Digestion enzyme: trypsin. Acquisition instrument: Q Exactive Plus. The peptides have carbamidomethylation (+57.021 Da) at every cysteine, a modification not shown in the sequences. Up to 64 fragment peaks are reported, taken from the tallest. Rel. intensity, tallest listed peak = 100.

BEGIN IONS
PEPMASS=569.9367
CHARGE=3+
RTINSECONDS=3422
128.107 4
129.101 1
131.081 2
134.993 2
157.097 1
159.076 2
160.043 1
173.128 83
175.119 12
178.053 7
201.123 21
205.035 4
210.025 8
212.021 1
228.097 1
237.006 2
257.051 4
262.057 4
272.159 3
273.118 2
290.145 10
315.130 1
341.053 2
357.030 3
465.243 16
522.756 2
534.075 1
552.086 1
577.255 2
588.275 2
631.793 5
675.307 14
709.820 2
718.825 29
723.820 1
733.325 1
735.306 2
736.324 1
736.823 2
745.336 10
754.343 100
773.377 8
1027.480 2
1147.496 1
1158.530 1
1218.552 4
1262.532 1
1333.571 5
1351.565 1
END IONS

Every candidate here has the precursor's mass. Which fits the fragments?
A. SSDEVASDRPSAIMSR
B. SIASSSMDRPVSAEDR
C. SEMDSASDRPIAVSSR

B, that is, SIASSSMDRPVSAEDR. b and y ions matched to peaks: 2 for A, 13 for B and 2 for C.

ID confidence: 99%
Peak labels:
131.081 → int AS-28
159.076 → int AS
173.128 → a2
175.119 → y1
201.123 → b2
272.159 → b3
273.118 → y2-17
290.145 → y2
465.243 → y8^2
522.756 → y9^2
577.255 → y5
588.275 → y10^2
631.793 → y11^2
675.307 → y12^2
718.825 → y13^2
745.336 → y14-18^2
754.343 → y14^2
773.377 → y7
1027.480 → y9-17